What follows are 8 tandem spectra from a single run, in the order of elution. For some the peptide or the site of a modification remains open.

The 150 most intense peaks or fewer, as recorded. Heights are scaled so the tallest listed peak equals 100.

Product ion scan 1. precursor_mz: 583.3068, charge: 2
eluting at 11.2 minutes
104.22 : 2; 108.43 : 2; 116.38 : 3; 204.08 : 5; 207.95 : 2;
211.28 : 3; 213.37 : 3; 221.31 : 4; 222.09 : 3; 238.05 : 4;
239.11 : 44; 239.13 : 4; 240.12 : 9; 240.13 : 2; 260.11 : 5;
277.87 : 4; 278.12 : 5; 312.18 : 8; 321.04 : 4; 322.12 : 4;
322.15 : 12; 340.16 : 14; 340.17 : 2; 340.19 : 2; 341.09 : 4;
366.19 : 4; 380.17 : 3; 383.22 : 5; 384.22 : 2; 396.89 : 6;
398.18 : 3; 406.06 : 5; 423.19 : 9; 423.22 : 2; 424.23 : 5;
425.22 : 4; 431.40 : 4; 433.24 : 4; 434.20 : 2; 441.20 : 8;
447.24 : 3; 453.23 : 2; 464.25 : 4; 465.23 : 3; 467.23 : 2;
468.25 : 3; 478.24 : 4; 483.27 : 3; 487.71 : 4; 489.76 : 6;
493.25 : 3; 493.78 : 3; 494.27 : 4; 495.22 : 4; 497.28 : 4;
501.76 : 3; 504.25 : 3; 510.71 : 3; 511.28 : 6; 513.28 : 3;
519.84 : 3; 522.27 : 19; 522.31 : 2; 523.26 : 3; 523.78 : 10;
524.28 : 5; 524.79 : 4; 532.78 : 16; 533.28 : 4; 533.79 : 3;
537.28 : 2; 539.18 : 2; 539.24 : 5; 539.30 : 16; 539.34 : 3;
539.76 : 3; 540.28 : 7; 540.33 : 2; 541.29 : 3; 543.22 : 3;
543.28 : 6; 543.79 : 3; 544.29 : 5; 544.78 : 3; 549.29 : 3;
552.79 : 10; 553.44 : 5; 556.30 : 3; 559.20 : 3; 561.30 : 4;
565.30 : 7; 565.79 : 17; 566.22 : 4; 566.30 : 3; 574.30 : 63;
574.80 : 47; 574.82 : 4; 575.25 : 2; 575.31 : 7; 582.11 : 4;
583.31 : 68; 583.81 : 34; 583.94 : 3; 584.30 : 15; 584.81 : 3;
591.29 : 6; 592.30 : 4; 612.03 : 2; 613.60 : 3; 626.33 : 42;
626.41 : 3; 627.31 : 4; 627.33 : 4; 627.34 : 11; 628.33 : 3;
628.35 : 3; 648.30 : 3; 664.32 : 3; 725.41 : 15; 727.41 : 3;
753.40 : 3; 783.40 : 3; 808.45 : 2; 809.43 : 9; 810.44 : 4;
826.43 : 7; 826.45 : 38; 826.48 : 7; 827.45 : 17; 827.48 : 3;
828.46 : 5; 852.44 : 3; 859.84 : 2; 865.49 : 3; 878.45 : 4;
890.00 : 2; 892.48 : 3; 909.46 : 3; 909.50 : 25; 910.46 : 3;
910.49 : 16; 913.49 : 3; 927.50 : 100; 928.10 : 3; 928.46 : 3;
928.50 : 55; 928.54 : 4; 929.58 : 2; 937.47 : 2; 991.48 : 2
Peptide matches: no reliable match
Neutral mass: 1164.599 Da

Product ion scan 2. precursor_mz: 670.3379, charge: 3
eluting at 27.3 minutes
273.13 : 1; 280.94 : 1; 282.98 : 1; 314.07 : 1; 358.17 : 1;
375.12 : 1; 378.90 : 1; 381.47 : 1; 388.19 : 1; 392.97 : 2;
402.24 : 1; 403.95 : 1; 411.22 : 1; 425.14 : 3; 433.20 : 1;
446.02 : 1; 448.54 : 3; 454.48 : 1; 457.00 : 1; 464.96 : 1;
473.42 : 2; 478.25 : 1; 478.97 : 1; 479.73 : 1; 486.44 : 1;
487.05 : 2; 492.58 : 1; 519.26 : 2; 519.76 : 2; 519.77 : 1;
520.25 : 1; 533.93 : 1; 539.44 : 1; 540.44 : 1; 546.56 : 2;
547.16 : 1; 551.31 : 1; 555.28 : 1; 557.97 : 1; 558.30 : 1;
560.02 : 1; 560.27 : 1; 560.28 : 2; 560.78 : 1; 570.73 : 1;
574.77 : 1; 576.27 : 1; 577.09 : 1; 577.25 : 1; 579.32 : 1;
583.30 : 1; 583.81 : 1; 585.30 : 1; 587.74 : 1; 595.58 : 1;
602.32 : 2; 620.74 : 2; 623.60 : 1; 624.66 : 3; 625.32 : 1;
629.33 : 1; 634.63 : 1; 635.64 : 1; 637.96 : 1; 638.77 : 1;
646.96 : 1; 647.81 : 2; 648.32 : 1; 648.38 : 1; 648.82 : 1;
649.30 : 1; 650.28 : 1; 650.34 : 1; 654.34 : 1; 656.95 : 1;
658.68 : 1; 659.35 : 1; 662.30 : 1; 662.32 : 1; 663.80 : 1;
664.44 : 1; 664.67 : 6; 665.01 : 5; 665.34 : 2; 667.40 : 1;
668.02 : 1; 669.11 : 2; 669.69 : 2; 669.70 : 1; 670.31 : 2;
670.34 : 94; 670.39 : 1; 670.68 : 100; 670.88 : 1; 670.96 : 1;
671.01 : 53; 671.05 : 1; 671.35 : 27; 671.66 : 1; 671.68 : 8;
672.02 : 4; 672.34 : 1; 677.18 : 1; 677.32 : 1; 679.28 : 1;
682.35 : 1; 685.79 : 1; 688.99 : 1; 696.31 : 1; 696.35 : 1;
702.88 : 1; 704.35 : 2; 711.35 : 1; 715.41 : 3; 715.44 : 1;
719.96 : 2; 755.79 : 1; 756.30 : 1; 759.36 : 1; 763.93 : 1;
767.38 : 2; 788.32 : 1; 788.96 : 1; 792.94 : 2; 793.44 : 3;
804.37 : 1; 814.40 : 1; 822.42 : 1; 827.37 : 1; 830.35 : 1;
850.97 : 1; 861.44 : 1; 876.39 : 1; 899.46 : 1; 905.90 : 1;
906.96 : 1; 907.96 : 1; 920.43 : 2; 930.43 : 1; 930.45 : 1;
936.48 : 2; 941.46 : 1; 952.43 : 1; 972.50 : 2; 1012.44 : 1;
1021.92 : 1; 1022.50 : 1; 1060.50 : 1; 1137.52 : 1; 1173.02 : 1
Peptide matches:
#1 HGDDLRNTKQEIAEINR [high, 99%]
Calculated mass: 2008.0086 Da
Neutral mass: 2007.992 Da
Identified fragments:
y(3) 402.24
b(4) 425.14
y(8)-NH3++ 478.25
b(9)++ 519.26
b(9)++ isotope 519.76
b(10)-NH3++ 574.77
b(10)++ 583.30
y(5)-NH3 585.30
y(5) 602.32
y(16)+++ 624.66
b(11)++ 647.81
precursor-NH3+++ 664.67
precursor-NH3+++ isotope 665.01
precursor-NH3+++ 2nd isotope 665.34
precursor+++ 670.34
precursor+++ isotope 670.68
precursor+++ 2nd isotope 671.01
precursor+++ 3rd isotope 671.35
b(12)++ 704.35
y(6) 715.41
y(13)++ 792.94
y(13)++ isotope 793.44
y(15)-NH3++ 899.46
y(15)++ 907.96
y(16)++ 936.48
y(8) 972.50

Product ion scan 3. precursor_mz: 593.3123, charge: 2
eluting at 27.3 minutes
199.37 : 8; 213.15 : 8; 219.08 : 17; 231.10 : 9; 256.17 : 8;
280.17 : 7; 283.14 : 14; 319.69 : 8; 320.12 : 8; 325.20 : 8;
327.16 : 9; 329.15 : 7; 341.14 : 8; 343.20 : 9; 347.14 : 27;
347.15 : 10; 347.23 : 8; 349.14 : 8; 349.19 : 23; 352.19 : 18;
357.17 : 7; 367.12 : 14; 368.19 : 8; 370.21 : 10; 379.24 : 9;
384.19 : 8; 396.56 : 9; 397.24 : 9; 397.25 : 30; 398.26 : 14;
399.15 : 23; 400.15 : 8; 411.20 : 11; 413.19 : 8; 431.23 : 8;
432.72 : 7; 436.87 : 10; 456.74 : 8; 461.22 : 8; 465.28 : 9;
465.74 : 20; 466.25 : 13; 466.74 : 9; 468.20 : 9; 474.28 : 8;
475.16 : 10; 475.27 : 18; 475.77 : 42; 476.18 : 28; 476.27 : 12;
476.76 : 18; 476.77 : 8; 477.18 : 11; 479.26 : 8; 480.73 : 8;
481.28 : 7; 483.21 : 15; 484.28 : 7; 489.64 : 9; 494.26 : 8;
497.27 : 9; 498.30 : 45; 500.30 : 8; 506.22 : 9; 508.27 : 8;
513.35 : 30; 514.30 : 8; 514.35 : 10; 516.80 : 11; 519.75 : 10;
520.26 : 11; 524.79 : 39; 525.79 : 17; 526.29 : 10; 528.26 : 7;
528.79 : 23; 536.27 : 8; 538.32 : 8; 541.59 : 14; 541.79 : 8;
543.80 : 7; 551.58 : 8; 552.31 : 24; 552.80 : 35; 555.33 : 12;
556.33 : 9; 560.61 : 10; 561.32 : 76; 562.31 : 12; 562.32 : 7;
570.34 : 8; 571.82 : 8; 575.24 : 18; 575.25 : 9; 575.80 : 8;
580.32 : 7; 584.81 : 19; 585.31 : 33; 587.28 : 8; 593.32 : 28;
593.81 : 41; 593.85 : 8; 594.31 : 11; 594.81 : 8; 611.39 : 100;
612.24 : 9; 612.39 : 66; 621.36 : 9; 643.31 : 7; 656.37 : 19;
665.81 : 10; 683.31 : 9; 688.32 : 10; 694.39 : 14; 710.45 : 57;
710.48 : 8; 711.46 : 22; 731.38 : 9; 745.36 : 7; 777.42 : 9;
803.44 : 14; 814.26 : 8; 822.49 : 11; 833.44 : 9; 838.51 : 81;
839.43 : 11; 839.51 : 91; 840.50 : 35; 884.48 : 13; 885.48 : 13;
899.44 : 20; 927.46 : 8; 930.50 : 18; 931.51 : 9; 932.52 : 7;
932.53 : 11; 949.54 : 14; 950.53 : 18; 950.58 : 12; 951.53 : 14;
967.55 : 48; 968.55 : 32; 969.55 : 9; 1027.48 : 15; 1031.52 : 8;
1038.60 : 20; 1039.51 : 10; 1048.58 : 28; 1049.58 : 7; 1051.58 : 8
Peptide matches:
#1 M(ox)AQEVLTHLK [high, 99%]
Calculated mass: 1184.6223 Da
Species: Homo sapiens
Neutral mass: 1184.610 Da
Identified fragments:
b(2) 219.08
b(3)-CH4SO 283.14
b(3) 347.14
int. LTH 352.19
y(3) 397.25
y(3) isotope 398.26
int. LTHL 465.28
y(8)-H2O++ 475.27
y(8)-NH3++ 475.77
b(4) 476.18
y(8)++ 484.28
y(4) 498.30
b(9)++ 520.26
precursor-CH4SO++ 561.32
b(5) 575.25
precursor-NH3++ 584.81
y(5) 611.39
y(5) isotope 612.39
b(6) 688.32
y(6) 710.45
y(6) isotope 711.46
y(7) 839.51
y(8)-H2O 949.54
y(8)-NH3 950.53
y(8)-NH3 isotope 951.53
y(8) 967.55
y(8) isotope 968.55
y(8) 2nd isotope 969.55
y(9) 1038.60
b(9) 1039.51

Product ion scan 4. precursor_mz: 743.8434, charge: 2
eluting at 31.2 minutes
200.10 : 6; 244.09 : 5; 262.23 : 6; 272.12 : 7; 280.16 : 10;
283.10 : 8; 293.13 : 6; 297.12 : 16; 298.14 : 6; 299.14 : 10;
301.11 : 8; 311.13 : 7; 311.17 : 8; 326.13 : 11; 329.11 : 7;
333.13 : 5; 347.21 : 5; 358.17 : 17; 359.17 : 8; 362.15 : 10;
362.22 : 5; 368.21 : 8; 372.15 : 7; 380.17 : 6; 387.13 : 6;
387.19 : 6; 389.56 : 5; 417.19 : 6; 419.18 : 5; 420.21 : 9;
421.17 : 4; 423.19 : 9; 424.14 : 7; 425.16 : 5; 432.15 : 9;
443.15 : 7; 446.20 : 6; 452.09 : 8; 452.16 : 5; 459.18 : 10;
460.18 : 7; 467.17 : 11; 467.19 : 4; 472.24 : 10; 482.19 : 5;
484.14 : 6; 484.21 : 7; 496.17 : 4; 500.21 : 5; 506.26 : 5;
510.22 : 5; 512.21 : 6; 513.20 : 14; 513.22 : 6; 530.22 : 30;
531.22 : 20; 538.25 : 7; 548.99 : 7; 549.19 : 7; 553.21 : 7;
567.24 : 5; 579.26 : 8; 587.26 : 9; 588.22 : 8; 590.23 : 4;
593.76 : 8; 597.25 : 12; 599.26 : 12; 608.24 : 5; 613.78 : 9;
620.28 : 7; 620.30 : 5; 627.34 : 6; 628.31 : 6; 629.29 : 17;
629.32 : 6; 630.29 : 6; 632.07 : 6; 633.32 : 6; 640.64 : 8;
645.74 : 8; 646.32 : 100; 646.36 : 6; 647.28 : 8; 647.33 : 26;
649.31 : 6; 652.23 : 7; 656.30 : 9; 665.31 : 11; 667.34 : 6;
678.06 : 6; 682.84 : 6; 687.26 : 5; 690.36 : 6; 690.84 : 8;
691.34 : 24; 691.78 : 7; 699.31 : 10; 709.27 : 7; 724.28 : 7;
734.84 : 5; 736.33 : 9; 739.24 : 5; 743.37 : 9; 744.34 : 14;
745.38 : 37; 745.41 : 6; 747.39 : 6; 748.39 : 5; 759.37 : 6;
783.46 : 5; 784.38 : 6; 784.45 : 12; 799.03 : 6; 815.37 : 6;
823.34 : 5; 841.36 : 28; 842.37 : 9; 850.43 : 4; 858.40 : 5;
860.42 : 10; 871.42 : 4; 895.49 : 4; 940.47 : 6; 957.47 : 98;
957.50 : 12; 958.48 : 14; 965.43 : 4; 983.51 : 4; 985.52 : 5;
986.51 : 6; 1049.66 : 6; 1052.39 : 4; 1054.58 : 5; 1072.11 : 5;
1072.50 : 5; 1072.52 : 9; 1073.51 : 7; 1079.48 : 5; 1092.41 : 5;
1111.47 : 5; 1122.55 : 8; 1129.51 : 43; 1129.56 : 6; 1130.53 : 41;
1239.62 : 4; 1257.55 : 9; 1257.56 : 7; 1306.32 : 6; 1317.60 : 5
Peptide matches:
#1 ASAQGDPDVPEC(cam)LK [fairly high, 90%]
Calculated mass: 1485.6770 Da
Species: Homo sapiens
Neutral mass: 1485.672 Da
Identified fragments:
int. QGD 301.11
b(4) 358.17
b(4) isotope 359.17
int. AQGD 372.15
int. PEC(cam) 387.13
int. PEC(cam)L 500.21
b(6)-H2O 512.21
b(6)-NH3 513.20
b(6) 530.22
b(6) isotope 531.22
int. PDVPE 538.25
y(11)-H2O++ 620.28
y(5)-H2O 628.31
y(11)++ 629.29
y(5) 646.32
y(5) isotope 647.33
y(12)-NH3++ 656.30
b(8)-H2O 724.28
precursor-H2O++ 734.84
b(9)-H2O 823.34
b(9) 841.36
y(7) 860.42
y(8) 957.47
y(8) isotope 958.48
y(9) 1072.52
y(10) 1129.51
y(11) 1257.56

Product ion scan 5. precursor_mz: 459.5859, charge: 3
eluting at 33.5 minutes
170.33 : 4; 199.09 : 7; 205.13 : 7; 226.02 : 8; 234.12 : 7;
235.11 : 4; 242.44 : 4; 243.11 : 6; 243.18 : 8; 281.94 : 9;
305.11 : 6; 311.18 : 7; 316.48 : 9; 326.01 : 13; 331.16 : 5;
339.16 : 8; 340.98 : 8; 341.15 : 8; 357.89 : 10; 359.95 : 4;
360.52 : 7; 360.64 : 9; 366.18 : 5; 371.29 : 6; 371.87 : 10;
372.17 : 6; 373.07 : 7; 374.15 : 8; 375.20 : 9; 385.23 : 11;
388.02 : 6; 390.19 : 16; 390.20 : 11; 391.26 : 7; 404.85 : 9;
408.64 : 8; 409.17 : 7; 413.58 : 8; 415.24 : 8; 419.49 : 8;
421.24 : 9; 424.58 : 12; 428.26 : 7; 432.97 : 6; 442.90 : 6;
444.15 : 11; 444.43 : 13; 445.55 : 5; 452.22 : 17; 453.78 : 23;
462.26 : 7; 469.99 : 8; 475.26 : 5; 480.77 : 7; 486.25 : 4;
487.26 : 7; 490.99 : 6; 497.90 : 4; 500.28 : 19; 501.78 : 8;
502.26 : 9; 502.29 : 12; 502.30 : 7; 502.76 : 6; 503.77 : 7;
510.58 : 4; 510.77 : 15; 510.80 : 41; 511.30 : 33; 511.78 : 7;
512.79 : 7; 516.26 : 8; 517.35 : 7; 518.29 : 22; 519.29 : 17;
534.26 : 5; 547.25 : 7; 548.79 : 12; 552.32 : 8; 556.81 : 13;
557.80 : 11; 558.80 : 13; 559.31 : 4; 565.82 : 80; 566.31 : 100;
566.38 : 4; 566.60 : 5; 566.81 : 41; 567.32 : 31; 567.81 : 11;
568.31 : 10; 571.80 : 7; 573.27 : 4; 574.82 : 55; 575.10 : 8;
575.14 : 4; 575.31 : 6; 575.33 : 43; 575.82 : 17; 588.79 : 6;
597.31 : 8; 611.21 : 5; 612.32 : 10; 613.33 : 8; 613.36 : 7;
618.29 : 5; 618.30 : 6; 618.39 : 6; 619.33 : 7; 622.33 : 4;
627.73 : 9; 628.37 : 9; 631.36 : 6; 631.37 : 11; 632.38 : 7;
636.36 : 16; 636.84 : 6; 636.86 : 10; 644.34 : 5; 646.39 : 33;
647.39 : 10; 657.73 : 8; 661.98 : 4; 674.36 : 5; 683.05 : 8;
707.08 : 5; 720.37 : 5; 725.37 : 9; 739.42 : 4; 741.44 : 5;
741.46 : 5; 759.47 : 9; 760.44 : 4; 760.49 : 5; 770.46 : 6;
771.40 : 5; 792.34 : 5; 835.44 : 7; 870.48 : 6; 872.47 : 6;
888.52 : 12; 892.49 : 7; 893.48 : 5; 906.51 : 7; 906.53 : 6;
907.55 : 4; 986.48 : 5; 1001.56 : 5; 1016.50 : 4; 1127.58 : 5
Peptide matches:
#1 DLQNFLKKENK [high, 99%]
Calculated mass: 1375.7460 Da
Species: Homo sapiens
Neutral mass: 1375.736 Da
Identified fragments:
int. QN 243.11
b(3)-H2O 339.16
int. NFL 375.20
y(3) 390.20
y(10)+++ 421.24
y(7)++ 453.78
y(4)-H2O 500.28
y(8)-H2O++ 501.78
y(8)-NH3++ 502.29
y(8)++ 510.80
y(8)++ isotope 511.30
int. FLKK 517.35
y(4) 518.29
b(9)++ 558.80
y(9)-H2O++ 565.82
y(9)-NH3++ 566.31
y(9)-NH3++ isotope 566.81
y(9)++ 574.82
b(5) 618.30
y(5)-H2O 628.37
y(10)++ 631.36
y(5) 646.39
y(5) isotope 647.39
y(6)-H2O 741.46
y(6) 759.47
y(7)-H2O 888.52
y(7) 906.53

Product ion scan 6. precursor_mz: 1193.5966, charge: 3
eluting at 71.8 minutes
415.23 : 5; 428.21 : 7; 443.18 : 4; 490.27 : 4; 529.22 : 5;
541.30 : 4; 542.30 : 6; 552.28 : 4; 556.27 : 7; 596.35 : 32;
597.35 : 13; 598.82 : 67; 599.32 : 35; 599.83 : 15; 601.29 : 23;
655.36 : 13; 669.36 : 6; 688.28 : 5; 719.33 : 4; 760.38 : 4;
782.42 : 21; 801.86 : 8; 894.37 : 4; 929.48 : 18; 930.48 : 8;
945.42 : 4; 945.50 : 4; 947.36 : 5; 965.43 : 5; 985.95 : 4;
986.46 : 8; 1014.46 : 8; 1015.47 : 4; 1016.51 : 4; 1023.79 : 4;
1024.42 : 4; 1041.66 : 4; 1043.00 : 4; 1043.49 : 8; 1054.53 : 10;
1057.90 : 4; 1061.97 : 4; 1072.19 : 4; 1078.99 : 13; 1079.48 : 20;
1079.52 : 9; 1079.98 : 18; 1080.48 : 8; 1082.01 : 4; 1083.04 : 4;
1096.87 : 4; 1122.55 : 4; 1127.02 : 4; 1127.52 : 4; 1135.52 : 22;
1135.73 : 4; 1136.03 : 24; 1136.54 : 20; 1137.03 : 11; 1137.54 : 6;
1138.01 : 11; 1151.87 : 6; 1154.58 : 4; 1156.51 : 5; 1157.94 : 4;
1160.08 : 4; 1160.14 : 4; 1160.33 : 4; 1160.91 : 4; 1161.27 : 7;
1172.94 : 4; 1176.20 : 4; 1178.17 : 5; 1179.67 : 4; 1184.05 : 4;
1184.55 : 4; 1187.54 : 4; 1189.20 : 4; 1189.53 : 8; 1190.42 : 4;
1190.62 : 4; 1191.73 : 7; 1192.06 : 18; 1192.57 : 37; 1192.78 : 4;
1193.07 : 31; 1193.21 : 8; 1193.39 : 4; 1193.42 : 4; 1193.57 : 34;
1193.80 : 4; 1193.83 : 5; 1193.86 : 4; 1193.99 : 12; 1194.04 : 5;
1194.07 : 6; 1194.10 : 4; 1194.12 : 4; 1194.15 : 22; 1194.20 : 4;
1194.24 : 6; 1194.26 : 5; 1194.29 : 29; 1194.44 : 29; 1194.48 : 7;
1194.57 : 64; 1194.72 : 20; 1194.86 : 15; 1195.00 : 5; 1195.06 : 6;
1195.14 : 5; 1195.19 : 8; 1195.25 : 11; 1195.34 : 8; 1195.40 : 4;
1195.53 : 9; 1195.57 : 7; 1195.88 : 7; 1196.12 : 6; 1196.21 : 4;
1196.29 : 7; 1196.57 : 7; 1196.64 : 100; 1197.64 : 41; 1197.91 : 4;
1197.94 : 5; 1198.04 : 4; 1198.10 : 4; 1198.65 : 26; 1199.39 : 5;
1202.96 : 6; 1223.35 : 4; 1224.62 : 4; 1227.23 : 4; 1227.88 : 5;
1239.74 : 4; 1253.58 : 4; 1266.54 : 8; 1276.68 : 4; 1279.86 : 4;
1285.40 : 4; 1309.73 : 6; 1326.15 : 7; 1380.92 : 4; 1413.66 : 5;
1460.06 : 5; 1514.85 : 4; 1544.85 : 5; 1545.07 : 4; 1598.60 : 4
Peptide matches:
#1 LAGTFAAQENC(cam)FQYLQQGELLPGLFGEPGPLGR [low, 60%]
Neutral mass: 3577.768 Da
Identified fragments:
int. PGLF 415.23
int. QGEL 428.21
int. AQEN 443.18
b(5) 490.27
y(11)-H2O++ 541.30
int. FQYL 552.28
y(6) 596.35
y(6) isotope 597.35
y(12)++ 598.82
y(12)++ isotope 599.32
int. PGLFGE 601.29
y(13)++ 655.36
y(8) 782.42
y(9) 929.48
y(9) isotope 930.48
b(10)-NH3 986.46
y(12) 1196.64
y(12) isotope 1197.64
y(13) 1309.73

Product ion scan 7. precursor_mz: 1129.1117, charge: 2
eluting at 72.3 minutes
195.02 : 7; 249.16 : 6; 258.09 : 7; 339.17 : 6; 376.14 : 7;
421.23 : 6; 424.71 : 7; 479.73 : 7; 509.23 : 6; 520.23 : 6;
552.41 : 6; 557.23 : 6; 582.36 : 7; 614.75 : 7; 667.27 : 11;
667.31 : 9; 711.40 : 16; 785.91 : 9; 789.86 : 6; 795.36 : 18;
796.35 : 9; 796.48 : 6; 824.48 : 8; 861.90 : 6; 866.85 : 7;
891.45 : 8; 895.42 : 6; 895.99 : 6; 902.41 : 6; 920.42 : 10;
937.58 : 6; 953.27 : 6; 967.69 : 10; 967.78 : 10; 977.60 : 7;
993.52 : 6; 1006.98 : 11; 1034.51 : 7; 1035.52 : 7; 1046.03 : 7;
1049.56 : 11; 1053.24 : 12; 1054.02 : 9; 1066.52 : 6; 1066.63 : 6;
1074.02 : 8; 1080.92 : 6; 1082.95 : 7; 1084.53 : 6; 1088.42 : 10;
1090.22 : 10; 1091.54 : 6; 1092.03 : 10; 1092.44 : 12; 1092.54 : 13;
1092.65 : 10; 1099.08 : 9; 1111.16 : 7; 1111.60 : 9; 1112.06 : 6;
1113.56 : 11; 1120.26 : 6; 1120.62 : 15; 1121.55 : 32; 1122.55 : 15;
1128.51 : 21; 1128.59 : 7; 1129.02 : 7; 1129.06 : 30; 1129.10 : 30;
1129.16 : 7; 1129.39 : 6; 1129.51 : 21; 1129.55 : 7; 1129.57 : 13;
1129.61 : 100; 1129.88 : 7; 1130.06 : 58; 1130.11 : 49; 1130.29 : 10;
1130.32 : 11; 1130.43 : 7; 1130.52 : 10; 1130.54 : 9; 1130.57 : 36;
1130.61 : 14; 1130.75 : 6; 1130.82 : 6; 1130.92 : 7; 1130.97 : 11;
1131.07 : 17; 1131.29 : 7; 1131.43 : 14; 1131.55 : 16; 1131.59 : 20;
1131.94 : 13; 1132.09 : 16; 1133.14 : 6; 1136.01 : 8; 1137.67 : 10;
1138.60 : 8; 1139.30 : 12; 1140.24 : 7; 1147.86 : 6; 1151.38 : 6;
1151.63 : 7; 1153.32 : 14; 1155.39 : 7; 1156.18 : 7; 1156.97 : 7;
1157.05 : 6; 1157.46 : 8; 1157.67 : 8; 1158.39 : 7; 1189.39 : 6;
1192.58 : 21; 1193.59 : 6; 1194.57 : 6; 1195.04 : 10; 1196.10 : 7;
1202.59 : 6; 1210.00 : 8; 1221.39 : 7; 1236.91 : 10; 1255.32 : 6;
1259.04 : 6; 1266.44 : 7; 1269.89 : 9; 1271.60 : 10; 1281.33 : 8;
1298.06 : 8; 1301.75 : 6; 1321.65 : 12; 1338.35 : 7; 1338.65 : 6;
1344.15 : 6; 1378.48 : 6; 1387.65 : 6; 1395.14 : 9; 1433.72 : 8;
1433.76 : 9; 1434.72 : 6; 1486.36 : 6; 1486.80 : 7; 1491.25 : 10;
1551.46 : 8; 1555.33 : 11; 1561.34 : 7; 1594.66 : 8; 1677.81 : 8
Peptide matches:
#1 QQVLLELLQAGGIVQFEESR [fairly high, 90%]
Calculated mass: 2256.2114 Da
Species: Homo sapiens
Neutral mass: 2256.209 Da
Identified fragments:
b(3)-NH3 339.17
y(4) 520.23
b(5) 582.36
y(5) 667.31
b(6) 711.40
y(6) 795.36
b(7) 824.48
b(8) 937.58
precursor-NH3++ 1120.62
y(10) 1121.55
y(10) isotope 1122.55
y(11) 1192.58
y(11) isotope 1193.59
y(13) 1433.72
y(13) isotope 1434.72

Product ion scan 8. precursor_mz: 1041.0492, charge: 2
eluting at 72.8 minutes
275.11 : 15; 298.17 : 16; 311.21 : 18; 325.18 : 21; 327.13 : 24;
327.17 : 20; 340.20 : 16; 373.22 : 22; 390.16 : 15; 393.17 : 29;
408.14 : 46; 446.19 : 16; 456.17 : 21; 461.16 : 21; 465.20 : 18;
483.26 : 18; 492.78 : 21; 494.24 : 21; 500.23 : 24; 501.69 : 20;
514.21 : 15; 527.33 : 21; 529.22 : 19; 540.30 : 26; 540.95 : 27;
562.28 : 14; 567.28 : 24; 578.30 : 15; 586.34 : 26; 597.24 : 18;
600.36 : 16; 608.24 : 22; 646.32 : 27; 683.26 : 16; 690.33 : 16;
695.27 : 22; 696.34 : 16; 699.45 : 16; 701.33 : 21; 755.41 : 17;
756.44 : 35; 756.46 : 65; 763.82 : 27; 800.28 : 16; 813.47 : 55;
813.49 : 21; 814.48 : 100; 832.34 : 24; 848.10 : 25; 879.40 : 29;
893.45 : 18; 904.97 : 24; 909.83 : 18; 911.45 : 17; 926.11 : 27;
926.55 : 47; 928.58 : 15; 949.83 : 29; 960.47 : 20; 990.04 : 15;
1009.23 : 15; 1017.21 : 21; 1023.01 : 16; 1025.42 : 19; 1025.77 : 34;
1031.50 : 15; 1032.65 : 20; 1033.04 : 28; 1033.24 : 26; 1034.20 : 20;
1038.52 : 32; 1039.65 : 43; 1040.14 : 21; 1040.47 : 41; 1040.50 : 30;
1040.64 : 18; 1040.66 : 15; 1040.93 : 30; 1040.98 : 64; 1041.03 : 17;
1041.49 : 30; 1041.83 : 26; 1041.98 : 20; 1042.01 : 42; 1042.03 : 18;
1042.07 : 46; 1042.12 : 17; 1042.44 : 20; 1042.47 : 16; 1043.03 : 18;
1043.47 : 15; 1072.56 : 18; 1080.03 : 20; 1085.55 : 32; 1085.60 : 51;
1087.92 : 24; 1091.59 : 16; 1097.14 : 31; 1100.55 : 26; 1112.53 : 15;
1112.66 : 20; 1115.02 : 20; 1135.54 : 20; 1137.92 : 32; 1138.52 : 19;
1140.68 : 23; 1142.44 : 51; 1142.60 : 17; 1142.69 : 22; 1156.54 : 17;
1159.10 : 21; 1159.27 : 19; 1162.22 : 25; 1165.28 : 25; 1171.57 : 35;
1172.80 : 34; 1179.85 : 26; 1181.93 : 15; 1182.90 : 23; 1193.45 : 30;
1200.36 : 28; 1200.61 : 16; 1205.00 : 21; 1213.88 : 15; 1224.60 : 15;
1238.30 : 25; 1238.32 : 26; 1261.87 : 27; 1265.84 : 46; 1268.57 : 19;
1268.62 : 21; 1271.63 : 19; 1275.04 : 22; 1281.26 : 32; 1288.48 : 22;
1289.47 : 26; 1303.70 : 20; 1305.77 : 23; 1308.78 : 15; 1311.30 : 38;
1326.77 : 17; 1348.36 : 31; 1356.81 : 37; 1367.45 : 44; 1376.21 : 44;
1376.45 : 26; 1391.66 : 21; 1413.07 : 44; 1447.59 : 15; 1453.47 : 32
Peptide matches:
#1 ISFDEYWTLIGGITGPIAK [fairly high, 90%]
Calculated mass: 2080.0881 Da
Species: Homo sapiens
Neutral mass: 2080.084 Da
Identified fragments:
y(6) 586.34
y(7) 699.45
y(8) 756.46
y(9) 813.49
y(10) 926.55
y(12) 1140.68
b(10) 1268.62
y(13)-H2O 1308.78
y(13) 1326.77

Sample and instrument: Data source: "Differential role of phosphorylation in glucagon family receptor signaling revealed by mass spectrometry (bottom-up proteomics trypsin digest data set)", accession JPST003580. Sample source (organism): Homo sapiens. Sample conditions: strain: FreeStyle 293-F; material: cells; treatment: glucagon (1-29); dose: 1 µM; time: 10 min. Digestion protease: trypsin.